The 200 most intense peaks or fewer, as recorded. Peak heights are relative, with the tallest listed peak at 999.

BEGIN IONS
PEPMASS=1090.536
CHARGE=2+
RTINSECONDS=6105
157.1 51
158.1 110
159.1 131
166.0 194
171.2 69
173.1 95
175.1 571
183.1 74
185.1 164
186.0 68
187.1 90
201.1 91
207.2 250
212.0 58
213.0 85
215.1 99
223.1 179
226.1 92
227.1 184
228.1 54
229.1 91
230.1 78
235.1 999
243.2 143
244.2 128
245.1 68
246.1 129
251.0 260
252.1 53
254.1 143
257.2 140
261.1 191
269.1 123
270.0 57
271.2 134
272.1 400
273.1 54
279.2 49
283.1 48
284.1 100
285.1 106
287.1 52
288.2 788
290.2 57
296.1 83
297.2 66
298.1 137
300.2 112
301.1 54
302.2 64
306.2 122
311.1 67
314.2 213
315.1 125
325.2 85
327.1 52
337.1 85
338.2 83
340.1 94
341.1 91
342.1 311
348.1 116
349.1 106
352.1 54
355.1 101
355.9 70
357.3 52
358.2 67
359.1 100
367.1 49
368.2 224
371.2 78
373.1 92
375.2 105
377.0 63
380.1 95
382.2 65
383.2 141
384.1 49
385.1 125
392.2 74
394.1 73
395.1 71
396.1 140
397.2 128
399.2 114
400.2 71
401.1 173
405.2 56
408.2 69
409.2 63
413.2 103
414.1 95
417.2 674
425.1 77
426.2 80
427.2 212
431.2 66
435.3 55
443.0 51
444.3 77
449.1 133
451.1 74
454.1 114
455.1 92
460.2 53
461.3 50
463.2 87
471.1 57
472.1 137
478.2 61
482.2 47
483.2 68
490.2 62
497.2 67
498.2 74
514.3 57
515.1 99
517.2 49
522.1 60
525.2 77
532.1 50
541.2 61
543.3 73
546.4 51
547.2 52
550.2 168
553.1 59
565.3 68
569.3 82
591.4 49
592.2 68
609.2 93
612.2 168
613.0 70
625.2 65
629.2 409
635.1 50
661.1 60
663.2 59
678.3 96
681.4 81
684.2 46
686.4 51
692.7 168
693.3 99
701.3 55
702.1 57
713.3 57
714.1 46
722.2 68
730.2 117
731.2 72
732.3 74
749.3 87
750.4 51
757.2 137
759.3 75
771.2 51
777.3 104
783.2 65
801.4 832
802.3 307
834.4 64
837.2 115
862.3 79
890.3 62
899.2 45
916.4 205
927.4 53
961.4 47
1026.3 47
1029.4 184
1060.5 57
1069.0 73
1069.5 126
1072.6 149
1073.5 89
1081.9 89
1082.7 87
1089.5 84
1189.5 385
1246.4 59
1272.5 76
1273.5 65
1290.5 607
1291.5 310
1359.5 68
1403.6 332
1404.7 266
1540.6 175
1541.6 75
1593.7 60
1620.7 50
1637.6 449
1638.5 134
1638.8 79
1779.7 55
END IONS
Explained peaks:
- y(1) +R, 175.1
- y(2) +L, 288.2
- y(3) +E, 417.2
- y(5) +PD, 629.2
- y(6) +T, 730.2
- y(7) +A, 801.4
- y(8) +D, 916.4
- y(9) +I, 1029.4
- y(10) +C[+57.0215], 1189.5
- y(11) +T, 1290.5
- y(12) +L, 1403.6
- y(13) +H, 1540.6
- y(14) +P, 1637.6
- y(16) +AA, 1779.7
- b(2) +TG, 159.1
- b(3) +L, 272.1
- b(4) +E, 401.1
- b(5) +A, 472.1
- b(6) +A, 543.3
- b(8) +PH, 777.3
- y(1)-H2O, 157.1
- y(2)-NH3, 271.2
- y(3)-H2O, 399.2
- y(4)-H2O, 514.3
- y(6)-NH3, 713.3
- y(11)-H2O, 1272.5
- b(3)-H2O, 254.1
- b(4)-H2O, 383.2
- b(5)-H2O, 454.1
- b(6)-H2O, 525.2
- b(8)-H2O, 759.3
- a(4), 373.1
- a(5), 444.3
- a(8), 749.3
- a(6) or y(4)-NH3, 515.1
- a(7) or y(5)-NH3, 612.2
- y(6) iso1, 731.2
- y(7) iso1, 802.3
- y(11) iso1, 1291.5
- y(12) iso1, 1404.7
- y(13) iso1, 1541.6
- y(14) iso1, 1638.5
Candidate: TGLEAAPHLTC[+57.0215]IDATPDELR 0.99
Modified residues: carbamidomethylation on C11; Calculated mass: 2179.0579 Da; Share of listed intensity explained: 39%; Bonds covered: 17 of 19; Residues whose order the peaks leave open: T1-G2, P16-D17

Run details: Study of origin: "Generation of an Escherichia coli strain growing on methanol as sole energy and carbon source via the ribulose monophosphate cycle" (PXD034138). Source organism: Escherichia coli. Experimental condition: material: cells. Enzyme used for proteolysis: trypsin. Instrument = Orbitrap Fusion Lumos. Low-resolution MS/MS; allow 0.5 m/z on fragment masses.